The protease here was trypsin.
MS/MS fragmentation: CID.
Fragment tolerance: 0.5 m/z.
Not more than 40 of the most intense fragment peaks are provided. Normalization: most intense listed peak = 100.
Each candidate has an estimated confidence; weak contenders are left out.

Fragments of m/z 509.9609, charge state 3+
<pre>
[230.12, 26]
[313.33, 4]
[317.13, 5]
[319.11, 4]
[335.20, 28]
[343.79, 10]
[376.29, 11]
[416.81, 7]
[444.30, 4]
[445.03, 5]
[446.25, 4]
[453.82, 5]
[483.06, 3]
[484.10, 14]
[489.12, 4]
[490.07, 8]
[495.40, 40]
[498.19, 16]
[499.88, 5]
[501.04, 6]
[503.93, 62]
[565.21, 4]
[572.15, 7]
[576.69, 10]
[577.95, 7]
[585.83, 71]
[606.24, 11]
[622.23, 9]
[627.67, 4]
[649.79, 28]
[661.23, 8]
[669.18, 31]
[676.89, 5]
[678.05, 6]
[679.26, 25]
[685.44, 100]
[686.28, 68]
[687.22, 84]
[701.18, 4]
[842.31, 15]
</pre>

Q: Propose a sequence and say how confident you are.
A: (tmt)-SGFGTYPGRK(tmt) (confidence 98%)

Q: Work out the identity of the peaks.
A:
| m/z | ion |
|---|---|
| 317.13 | b1 |
| 343.79 | y4^2+ |
| 376.29 | y1 |
| 495.40 | y7-18^2+ |
| 576.69 | b9^2+ |
| 577.95 | y8^2+ |
| 606.24 | y9^2+ |
| 661.23 | b5-18 |
| 679.26 | b5 |
| 842.31 | b6 |

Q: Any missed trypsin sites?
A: Missed after R9; count 1.

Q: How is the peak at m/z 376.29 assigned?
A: m/z 376.29 is assigned as y1, that is, the last residue (K), charge 1+.